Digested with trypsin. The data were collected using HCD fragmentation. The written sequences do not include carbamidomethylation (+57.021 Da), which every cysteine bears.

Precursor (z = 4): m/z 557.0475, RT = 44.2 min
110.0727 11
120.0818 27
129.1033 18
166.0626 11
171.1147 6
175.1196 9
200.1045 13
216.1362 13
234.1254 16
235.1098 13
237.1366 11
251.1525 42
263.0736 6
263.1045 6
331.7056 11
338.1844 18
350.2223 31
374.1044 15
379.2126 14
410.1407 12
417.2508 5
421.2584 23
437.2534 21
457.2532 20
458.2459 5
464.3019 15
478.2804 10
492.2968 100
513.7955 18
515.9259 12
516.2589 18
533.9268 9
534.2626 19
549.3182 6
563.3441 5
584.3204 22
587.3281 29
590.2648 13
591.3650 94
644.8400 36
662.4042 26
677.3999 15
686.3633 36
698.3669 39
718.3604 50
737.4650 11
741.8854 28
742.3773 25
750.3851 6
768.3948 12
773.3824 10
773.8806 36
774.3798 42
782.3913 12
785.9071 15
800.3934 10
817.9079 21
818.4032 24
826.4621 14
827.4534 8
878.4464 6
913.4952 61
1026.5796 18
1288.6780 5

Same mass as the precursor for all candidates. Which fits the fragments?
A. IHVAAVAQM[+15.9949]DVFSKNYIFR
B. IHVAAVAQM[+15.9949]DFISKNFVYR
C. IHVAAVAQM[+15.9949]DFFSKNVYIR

B

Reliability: confident
Fragment annotation:
- 110.0727: imm(H)
- 120.0818: imm(F)
- 171.1147: internal-VA
- 175.1196: y1+
- 200.1045: internal-AQ
- 216.1362: internal-SK
- 235.1098: internal-DF-CO
- 237.1366: internal-HV
- 251.1525: b2+
- 263.0736: internal-M[+15.9949]D
- 263.1045: internal-DF
- 331.7056: b7++
- 338.1844: y2+
- 350.2223: b3+
- 379.2126: internal-HVAA
- 410.1407: internal-M[+15.9949]DF
- 421.2584: b4+
- 437.2534: y3+
- 457.2532: y7++
- 464.3019: a5+
- 492.2968: b5+
- 513.7955: y8++
- 584.3204: y4+
- 587.3281: y9++
- 591.3650: b6+
- 644.8400: y10++
- 662.4042: b7+
- 686.3633: y11-CH4SO++
- 698.3669: y5+
- 718.3604: y11++
- 773.3824: y12-H2O++
- 773.8806: y12-NH3++
- 774.3798: y12-NH3++ isotope
- 782.3913: y12++
- 785.9071: y13-CH4SO++
- 817.9079: y13++
- 818.4032: y13++ isotope
- 826.4621: y6+
- 913.4952: y7+
- 1026.5796: y8+
- 1288.6780: y10+